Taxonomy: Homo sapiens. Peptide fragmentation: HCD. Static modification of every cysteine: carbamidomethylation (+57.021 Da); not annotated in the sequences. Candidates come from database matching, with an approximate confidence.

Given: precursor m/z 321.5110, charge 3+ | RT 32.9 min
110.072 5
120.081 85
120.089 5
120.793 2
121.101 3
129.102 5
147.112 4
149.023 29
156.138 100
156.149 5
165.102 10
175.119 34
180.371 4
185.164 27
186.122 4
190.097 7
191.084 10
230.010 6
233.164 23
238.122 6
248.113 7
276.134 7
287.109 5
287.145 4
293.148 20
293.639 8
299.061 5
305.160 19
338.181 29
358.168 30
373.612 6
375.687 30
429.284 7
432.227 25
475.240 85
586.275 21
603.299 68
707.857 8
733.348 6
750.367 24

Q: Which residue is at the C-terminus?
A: It is arginine (R).

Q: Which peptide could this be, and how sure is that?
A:
  VLFQHYR (confidence 0.99)

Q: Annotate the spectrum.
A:
110.07	imm(H)
120.08	imm(F)
175.12	y1
185.16	a2
238.12	y3^2
276.13	int FQ
293.64	y4-NH3^2
338.18	y2
375.69	y5^2
432.23	y6^2
475.24	y3
586.28	y4-NH3
603.30	y4
750.37	y5